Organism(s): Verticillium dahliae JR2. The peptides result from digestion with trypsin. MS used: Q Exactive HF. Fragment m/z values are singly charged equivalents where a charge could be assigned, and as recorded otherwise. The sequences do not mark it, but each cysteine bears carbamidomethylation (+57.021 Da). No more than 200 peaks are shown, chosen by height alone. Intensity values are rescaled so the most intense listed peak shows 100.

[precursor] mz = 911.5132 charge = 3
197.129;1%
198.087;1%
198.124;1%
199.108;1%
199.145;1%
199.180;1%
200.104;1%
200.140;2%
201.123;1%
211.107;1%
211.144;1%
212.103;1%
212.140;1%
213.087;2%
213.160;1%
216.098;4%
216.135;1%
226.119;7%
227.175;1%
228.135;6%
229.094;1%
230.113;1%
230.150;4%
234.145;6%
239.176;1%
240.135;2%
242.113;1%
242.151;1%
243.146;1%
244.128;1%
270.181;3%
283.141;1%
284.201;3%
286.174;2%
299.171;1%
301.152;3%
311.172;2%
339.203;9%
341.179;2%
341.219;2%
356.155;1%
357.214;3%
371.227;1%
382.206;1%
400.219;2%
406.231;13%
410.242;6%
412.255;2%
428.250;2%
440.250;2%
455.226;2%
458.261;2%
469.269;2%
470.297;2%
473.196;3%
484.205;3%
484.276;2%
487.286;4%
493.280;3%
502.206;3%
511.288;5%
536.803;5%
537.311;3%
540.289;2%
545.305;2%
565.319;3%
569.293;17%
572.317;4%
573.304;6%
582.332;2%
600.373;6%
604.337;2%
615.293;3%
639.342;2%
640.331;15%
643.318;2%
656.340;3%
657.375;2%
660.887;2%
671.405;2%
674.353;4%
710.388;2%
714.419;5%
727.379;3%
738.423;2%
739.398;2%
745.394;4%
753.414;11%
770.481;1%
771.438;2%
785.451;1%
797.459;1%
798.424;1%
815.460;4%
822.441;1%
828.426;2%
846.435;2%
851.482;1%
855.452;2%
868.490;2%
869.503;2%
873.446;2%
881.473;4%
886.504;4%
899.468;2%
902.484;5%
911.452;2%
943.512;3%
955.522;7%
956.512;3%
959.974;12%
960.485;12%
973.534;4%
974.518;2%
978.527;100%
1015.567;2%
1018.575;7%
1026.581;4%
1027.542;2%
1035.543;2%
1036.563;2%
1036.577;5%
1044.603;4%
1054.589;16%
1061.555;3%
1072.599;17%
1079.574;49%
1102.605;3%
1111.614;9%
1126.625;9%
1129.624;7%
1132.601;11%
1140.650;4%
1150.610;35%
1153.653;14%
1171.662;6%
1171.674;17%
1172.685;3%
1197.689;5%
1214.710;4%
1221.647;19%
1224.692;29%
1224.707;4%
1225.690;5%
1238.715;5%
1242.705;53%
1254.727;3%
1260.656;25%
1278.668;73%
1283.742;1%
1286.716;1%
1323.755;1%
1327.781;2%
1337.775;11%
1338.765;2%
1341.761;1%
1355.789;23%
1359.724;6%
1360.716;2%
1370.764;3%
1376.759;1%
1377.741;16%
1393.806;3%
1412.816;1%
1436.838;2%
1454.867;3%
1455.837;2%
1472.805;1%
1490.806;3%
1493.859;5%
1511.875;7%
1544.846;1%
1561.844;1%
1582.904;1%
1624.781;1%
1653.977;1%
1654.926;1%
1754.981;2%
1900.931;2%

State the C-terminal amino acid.
K = lysine.

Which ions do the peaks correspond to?
978.53 = y9, 1278.67 = y13, 1242.71 = b13, 1079.57 = y10, 1150.61 = y11, 1224.69 = b13-H2O, 1260.66 = y13-H2O, 1355.79 = b14, 1221.65 = y12, 1072.60 = b11, 569.29 = y5, 1054.59 = b11-H2O, 1377.74 = y14, 640.33 = y6, 1153.65 = b12-H2O, 406.23 = y4, 1132.60 = y11-H2O, 1337.78 = b14-H2O, 753.41 = y7, 339.20 = internal-PQL, 1511.88 = b16, 955.52 = b10-H2O, 226.12 = internal-PQ, 234.15 = y2, 1171.66 = b12, 410.24 = internal-PQLA, 1359.72 = y14-H2O, 228.14 = internal-IN, 573.30 = internal-PQLAY, 600.37 = b6, 1225.69 = b13-H2O isotope, 714.42 = b7, 536.80 = b11 2+, 1493.86 = b16-H2O, 815.46 = b8, 973.53 = b10, 886.50 = b9, 1044.60 = a11, 1214.71 = a13, 881.47 = y8, 487.29 = b5, 674.35 = internal-PQLAYT, 230.15 = b2, 216.10 = internal-NT, 956.51 = b10-NH3, 1061.56 = y10-H2O, 270.18 = internal-VVA, 1454.87 = b15, 301.15 = internal-GAAT, 357.21 = internal-ASVV, 1360.72 = y14-H2O isotope, 540.29 = y10 2+, 286.17 = internal-SVV, 200.14 = internal-IN-CO, 341.22 = internal-IIN, 1436.84 = b15-H2O, 868.49 = b9-H2O, 440.25 = internal-TPQL, 400.22 = internal-INTA, 428.25 = internal-SIIN, 341.18 = internal-AATP, 299.17 = internal-VGAA, 371.23 = internal-GSII, 797.46 = b8-H2O, 216.14 = y2-H2O, 1472.81 = y15-H2O, 213.16 = internal-LV, 198.09 = internal-NT-H2O, 200.10 = internal-GAA, 198.12 = internal-PQ-CO, 242.15 = internal-QL, 1582.90 = b17, 212.14 = b2-H2O, 227.18 = internal-II, 1544.85 = y16-NH3, 199.15 = internal-VV, 244.13 = internal-AAT, 199.11 = internal-TP, 201.12 = internal-SI, 199.18 = internal-II-CO

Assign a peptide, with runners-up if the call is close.
TKGSIINTASVVALVGAATPQLAYTASK
Probability correct: 99%